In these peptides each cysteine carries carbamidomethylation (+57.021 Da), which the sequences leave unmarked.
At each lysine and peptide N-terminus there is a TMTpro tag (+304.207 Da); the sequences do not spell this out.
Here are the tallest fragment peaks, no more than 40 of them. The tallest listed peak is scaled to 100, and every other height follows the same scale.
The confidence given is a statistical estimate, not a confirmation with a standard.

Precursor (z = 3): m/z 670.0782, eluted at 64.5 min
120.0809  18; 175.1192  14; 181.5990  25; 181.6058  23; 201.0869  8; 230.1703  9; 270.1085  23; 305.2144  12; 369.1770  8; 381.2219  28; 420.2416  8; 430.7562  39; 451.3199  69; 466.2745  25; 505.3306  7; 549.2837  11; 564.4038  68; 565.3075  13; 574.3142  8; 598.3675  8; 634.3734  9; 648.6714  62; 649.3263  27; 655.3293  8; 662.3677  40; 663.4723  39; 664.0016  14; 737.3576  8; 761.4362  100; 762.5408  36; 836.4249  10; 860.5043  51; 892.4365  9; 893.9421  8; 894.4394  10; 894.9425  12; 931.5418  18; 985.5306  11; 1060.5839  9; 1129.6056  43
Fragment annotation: y1 +K at 451.32 | y2 +I at 564.40 | y3 +V at 663.47 | y4 +V at 762.54 | b1 +D at 420.24 | b2 +E at 549.28 | b3 +I at 662.37 | b4 +V at 761.44 | b5 +V at 860.50 | b6 +A at 931.54 | b7 +E at 1060.58 | b8-H2O at 1129.61 | a3 at 634.37 | internal AE at 201.09 | intact tag at 305.21
ID: DEIVVAESVVVIK
Confidence in the match: fairly confident, 95%
Alternative assignments: none
Molecular formula: C79[13C]14H160N16[15N]4O27
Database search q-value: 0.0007
Measured neutral mass: 2007.213 Da
Stretches of unproven order: S8-V9

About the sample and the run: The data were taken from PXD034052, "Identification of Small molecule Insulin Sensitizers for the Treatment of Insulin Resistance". Origin (species): Mus musculus. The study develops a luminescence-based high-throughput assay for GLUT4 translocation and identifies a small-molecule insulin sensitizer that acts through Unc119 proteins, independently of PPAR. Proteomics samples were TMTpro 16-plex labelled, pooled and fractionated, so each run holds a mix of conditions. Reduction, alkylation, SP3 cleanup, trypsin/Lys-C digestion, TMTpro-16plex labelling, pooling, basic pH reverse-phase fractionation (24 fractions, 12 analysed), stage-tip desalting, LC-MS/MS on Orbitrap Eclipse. Recorded for this sample: multiplex: pooled TMTpro-16plex channels of mixed experimental conditions. Proteolysis was carried out with trypsin. Measured on Orbitrap Eclipse (HCD).